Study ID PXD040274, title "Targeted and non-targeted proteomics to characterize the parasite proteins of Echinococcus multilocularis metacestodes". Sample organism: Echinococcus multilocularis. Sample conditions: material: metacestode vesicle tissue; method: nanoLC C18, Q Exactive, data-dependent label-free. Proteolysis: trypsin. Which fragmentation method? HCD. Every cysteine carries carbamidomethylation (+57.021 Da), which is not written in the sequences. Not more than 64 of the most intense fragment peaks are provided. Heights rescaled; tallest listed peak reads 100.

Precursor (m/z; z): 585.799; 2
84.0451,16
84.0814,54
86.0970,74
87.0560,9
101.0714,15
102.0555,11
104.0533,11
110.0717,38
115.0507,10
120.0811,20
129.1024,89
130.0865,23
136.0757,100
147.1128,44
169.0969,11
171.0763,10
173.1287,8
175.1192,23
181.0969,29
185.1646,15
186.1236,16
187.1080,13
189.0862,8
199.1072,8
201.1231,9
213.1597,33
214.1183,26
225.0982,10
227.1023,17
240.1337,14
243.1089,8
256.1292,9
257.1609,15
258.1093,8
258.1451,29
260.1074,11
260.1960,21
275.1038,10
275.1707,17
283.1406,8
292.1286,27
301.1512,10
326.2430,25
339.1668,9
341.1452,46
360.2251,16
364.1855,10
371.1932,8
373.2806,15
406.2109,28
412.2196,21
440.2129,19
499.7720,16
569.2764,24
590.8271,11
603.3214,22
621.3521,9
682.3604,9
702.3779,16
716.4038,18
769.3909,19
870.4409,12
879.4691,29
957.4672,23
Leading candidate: GGVSTSLYMQK
Estimated confidence: probable
Next best: none
Chemical formula: C50H83N13O17S
Share of listed intensity explained: 52%
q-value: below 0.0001
Source protein: T-cell immunomodulatory protein (tip, S0ERX7)
Position in protein: 400-410
Taxon: Echinococcus multilocularis
Order not fixed by the main ion series: none
Fragment annotation:
y1	147.11
y2	275.17
y3	406.21
y4	569.28
y5	682.36
y6	769.39
y7	870.44
y8	957.47
b2	115.05
b3	214.12
b4	301.15
y1-H2O	129.10
y1-NH3	130.09
y2-H2O	257.16
y2-NH3	258.15
b4-H2O	283.14
a2	87.06
a3	186.12
internal-SLY	364.19
Q-NH3 immonium	84.05
K-NH3 immonium	84.08
L/I immonium	86.10
Q immonium	101.07
M immonium	104.05
Y immonium	136.08